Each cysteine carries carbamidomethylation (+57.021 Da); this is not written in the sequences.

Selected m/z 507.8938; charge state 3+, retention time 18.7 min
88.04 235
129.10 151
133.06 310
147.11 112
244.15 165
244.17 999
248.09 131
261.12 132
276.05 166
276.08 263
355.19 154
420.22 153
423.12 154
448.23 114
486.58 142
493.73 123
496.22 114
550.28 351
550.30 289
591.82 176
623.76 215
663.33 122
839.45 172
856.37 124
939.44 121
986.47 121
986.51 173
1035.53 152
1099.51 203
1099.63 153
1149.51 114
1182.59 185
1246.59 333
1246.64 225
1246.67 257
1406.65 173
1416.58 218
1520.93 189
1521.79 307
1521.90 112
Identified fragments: 147.11 y1 +K | 244.17 y2 +P | 839.45 y7 | 420.22 y7^2+ | 986.47 y8 +M(+15.99) | 493.73 y8^2+ | 1099.51 y9 +L | 550.28 y9^2+ | 1246.59 y10 +M(+15.99) | 1406.65 y11 +C | 276.08 b2 +DC | 423.12 b3 +M(+15.99) | 355.19 y3-H2O | 1182.59 y10-CH4SO | 88.04 a1
ID: DCM(+15.99)LM(+15.99)SHLEEPK
P(correct): 99%
Runners-up: -
Calculated mass: 1520.6309 Da
Precursor error: +18.8 ppm
Share of listed intensity explained: 46%
Backbone bonds with an ion: 7 of 11
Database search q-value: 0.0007
Precursor neutral mass: 1520.660 Da
Residues the ladder does not order: S6-E10

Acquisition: Sample details: run type: fraction series; organism: Homo sapiens; strain: HEK293T; material: cells; extract: TrypN digest, SCX salt gradient fractionation; fraction: SCX fraction 28. The digestion used trypsin. MS/MS acquired on Orbitrap Fusion Lumos.